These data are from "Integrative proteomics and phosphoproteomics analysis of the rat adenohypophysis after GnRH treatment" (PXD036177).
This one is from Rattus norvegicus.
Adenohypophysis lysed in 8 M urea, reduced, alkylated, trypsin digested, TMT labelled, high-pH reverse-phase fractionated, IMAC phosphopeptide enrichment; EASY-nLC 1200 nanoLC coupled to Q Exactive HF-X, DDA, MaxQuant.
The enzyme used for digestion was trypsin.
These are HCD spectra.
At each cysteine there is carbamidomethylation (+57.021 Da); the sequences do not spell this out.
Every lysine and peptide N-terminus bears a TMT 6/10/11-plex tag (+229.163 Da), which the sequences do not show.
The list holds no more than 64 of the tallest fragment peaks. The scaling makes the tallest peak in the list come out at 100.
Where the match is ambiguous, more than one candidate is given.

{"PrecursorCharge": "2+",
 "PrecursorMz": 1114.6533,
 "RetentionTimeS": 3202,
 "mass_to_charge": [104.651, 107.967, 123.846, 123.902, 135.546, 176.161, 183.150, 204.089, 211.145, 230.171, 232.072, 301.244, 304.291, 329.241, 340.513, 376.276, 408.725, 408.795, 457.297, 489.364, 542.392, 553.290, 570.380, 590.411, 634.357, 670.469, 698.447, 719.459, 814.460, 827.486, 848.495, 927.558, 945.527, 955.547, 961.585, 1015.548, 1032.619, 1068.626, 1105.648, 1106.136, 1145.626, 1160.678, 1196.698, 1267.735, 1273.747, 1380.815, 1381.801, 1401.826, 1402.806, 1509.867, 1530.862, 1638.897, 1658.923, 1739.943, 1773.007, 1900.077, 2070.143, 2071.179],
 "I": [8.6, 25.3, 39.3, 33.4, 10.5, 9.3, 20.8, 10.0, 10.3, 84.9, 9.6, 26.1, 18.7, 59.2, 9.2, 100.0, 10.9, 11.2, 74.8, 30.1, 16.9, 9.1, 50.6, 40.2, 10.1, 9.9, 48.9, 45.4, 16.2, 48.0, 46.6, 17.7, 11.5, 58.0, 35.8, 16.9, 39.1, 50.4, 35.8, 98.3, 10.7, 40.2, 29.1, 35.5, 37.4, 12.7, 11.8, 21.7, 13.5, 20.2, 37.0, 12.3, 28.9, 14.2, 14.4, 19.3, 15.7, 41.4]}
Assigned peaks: 376.28 is y1 | 489.36 is y2 | 590.41 is y3 | 719.46 is y4 | 848.50 is y5 | 961.59 is y6 | 1032.62 is y7 | 1160.68 is y8 | 1273.75 is y9 | 1401.83 is y10 | 1530.86 is y11 | 1658.92 is y12 | 1900.08 is y14 | 329.24 is b1 | 457.30 is b2 | 570.38 is b3 | 698.45 is b4 | 827.49 is b5 | 955.55 is b6 | 1068.63 is b7 | 1196.70 is b8 | 1267.74 is b9 | 1380.82 is b10 | 1509.87 is b11 | 1638.90 is b12 | 1739.94 is b13 | 301.24 is a1 | 542.39 is a3 | 1105.65 is prec-H2O²⁺ | 1106.14 is prec-NH3²⁺ | 230.17 is cleaved tag
Best hit: VQLQEQLQALEETLK
Posterior probability: 99%
Modified residues: only the fixed ones | Monoisotopic mass: 2227.2829 Da | Matched intensity: 75% | From protein: Nuclear mitotic apparatus protein 1 (Numa1, F1LW91) | Residues the ladder does not order: none